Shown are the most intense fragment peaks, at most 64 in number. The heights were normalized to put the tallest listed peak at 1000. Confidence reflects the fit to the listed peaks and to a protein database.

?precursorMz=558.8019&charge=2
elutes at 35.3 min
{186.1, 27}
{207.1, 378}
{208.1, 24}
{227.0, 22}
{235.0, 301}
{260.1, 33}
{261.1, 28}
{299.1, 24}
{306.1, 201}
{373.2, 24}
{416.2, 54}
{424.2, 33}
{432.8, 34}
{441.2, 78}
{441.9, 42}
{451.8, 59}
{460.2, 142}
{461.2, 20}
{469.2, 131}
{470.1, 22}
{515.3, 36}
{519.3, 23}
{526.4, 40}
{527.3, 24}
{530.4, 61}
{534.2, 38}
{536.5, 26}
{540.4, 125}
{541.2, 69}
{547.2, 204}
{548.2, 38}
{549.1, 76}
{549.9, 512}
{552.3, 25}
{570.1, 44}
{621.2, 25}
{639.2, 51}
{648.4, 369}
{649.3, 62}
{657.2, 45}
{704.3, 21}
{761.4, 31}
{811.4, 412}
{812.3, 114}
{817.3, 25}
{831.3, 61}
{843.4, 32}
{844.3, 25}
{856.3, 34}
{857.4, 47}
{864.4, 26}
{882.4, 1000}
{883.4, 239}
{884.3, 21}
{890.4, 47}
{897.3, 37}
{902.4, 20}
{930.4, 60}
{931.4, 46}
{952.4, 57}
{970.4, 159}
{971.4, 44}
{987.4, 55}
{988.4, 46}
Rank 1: SFAYTSSLIK
Confidence in the match: near certain, 99%
Modified residues: none
Monoisotopic mass: 1115.5863 Da
Error: +2.7 ppm
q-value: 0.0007
Neutral mass: 1115.589 Da
Residues the ladder does not order: S1-F2
Matched peaks: {"260.1": "y2", "373.2": "y3", "460.2": "y4", "547.2": "y5", "648.4": "y6", "811.4": "y7", "882.4": "y8", "235.0": "b2", "306.1": "b3", "469.2": "b4", "570.1": "b5", "657.2": "b6", "857.4": "b8", "970.4": "b9", "864.4": "y8-18", "639.2": "b6-18", "952.4": "b9-18", "207.1": "a2", "441.2": "a4", "549.9": "prec-18^2+", "461.2": "y4 isotope", "470.1": "b4 isotope", "548.2": "y5 isotope", "649.3": "y6 isotope", "812.3": "y7 isotope", "883.4": "y8 isotope", "971.4": "b9 isotope"}

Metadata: Sample conditions: run type: standard; material: synthetic tryptic peptide pool. Data were collected with CID fragmentation on Orbitrap Fusion ETD. Expect fragment mass errors of up to 0.5 m/z. The peptides are synthetic standards.